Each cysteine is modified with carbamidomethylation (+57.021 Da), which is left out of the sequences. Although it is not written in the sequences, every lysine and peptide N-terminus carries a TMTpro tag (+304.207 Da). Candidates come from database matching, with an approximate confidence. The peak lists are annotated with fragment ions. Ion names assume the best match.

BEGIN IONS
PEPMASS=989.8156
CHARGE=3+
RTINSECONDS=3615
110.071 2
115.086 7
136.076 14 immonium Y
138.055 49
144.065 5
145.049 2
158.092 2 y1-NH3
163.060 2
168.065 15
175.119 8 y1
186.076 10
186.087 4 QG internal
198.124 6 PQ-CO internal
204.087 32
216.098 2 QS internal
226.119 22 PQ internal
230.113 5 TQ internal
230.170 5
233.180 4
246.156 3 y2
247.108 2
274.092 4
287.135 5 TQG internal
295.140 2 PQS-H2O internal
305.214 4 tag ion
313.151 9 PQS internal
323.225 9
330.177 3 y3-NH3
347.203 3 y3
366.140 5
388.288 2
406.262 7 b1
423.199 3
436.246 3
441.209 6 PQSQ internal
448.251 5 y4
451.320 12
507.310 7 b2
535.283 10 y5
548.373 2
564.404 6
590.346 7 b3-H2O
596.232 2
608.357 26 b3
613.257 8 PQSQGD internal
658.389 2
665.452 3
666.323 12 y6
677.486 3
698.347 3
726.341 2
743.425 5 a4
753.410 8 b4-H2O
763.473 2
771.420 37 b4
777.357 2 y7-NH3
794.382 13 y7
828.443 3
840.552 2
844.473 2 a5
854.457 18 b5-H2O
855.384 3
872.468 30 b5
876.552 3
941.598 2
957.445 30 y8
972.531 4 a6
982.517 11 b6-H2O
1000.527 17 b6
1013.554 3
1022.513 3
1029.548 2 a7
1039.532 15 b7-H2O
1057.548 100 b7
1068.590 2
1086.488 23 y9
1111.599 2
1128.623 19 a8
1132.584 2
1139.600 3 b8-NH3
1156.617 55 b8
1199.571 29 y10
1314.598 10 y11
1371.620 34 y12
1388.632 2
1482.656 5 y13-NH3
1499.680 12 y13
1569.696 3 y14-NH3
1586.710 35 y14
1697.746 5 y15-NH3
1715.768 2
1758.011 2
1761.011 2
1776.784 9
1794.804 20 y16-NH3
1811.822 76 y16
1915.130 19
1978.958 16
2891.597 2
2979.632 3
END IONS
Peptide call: TTTYTQGVPQSQGDLEYQMSTTAR
Conf.: near certain
Also possible: n/a
Mods: only the fixed ones | Formula: C119[13C]7H200N32[15N]2O46S | Precursor error: -0.1 ppm | Matched intensity: 74% | Cleavages seen: 22 of 23 | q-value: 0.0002 | Protein's organism: Rattus norvegicus | Stretches of unproven order: P9-Q10

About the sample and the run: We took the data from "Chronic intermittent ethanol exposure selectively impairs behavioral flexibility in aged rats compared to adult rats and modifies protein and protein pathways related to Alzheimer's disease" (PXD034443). The sample originates from Rattus norvegicus. Sample details: material: hippocampus; time: young adult (8 weeks old at start); tmt mix: ethanol gavage and water gavage rats; fraction: 17. Cleavage enzyme: trypsin. Acquired on Q Exactive HF.